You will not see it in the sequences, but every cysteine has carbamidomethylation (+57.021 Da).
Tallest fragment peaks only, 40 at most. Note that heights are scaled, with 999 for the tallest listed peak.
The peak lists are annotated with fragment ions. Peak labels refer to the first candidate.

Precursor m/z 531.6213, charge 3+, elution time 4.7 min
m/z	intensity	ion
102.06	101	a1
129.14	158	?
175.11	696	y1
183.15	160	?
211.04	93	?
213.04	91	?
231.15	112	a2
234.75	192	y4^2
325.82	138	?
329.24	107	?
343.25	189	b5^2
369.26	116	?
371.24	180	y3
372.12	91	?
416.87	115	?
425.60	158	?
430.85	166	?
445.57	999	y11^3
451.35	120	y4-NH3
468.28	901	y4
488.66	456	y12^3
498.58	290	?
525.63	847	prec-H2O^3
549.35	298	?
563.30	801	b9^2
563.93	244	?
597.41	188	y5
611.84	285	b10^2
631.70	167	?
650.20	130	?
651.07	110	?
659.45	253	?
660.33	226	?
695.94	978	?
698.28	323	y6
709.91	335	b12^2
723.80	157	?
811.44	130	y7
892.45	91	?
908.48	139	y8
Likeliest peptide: EENRRPLTEPPVR [0.99]
Elemental formula: C67H113N23O22; Error: -0.6 ppm; Stretches of unproven order: N3-R5, P11-V12

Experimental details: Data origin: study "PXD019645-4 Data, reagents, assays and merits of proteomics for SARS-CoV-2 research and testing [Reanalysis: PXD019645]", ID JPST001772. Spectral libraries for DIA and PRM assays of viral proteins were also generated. Digestion of the proteins employed trypsin. Measured on Orbitrap Fusion Lumos. Expect fragment mass errors of up to 0.5 m/z.